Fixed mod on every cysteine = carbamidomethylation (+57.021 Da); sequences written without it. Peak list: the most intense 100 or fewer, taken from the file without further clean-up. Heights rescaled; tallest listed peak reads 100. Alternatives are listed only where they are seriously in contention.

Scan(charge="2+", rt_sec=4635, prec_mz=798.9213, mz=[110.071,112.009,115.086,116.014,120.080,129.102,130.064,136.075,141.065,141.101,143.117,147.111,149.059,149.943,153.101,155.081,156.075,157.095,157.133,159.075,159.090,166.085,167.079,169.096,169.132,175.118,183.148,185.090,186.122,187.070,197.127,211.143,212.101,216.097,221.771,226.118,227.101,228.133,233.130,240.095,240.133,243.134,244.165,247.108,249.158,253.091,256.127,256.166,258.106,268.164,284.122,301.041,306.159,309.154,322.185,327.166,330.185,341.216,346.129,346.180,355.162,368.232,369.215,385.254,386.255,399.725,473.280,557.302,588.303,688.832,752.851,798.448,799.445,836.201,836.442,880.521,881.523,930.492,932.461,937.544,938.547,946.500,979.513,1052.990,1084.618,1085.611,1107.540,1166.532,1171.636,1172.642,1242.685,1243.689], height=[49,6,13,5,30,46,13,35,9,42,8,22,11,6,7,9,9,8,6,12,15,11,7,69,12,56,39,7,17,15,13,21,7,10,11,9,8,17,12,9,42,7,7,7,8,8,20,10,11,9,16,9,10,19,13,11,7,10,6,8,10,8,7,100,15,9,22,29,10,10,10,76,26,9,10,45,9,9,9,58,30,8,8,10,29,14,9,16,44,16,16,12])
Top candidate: GEPAASFGPLIGDPIR
Assignment confidence: 99%
Next best: none found
Modified residues: none
Chemical formula: C72H113N19O22
Calculated monoisotopic mass: 1595.8308 Da
Precursor error: -1.7 ppm
Intensity explained: 38%
Protein match: Adenosyl-chloride synthase (NITMOv2_3319, A0A0K2GGF8)
Protein positions: 146-161
Annotation: y1 (175.118); y3 (385.254); y5 (557.302); y8 (880.521); y9 (937.544); y10 (1084.618); y11 (1171.636); y12 (1242.685); b2 (187.070); b3 (284.122); b4 (355.162); y3-NH3 (368.232); a2 (159.075); a3 (256.127); a4 (327.166); internal PAA (240.133); internal GPL (268.164); imm(F) (120.080); y3 13C (386.255); y8 13C (881.523); y9 13C (938.547); y11 13C (1172.642); y12 13C (1243.689)

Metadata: Taxonomy: Nitrospira moscoviensis. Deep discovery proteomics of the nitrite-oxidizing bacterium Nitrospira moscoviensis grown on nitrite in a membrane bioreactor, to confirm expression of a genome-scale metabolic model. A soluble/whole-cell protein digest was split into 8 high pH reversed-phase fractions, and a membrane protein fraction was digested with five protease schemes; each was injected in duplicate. The sample: run type: fraction series; strain: M-1; genome: NZ_CP011801.1; material: cells; medium: NOB mineral salts medium with nitrite; setting: membrane bioreactor, steady state; extract: soluble protein fraction, high pH reversed-phase fractionated; fraction: high pH fraction 6. The digestion used trypsin. Run on Q Exactive.